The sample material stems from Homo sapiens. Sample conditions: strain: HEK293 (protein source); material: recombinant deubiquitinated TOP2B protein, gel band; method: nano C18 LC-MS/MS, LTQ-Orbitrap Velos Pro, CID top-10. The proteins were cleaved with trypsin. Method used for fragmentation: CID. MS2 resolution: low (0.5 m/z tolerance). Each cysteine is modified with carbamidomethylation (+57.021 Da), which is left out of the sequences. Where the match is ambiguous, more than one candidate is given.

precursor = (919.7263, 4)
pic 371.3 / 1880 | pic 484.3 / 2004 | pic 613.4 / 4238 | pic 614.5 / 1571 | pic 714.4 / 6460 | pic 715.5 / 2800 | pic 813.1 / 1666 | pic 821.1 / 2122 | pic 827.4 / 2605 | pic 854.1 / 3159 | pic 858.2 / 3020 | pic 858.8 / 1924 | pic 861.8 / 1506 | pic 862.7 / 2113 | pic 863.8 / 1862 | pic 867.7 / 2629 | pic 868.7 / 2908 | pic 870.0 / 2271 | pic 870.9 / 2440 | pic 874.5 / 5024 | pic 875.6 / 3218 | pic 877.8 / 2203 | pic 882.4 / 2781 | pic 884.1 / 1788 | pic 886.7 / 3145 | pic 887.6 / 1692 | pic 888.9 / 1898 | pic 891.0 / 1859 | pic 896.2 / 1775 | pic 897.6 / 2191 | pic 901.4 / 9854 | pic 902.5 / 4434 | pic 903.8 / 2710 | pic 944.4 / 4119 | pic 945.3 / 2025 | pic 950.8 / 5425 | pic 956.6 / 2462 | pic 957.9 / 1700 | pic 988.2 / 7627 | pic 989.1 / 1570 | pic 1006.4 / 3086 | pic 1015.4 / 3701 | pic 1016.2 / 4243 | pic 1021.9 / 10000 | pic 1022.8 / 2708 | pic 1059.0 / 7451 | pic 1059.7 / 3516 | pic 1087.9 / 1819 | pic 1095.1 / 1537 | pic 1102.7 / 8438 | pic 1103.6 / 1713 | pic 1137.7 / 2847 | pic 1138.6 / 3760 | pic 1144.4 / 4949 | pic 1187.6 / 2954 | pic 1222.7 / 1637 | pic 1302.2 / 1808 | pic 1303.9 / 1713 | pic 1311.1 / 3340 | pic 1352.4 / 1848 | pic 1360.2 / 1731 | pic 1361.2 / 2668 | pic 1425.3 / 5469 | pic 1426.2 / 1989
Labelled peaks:
371.3: y3
484.3: y4
613.4: y5
614.5: y5 iso1
714.4: y6
715.5: y6 iso1
827.4: y7 or b8
870.0: y23^3
944.4: y16^2
950.8: y25^3
956.6: y8
1137.7: y20^2
1187.6: y21^2
1222.7: y22^2
1302.2: b24-18^2
1311.1: b24^2
1425.3: y25^2 or b26^2
Top candidate: GTIQELGQNQYAVSGEIFVVDRN[Deamidated]TVEITELPVR (0.75)
Precursor neutral mass: 3674.876 Da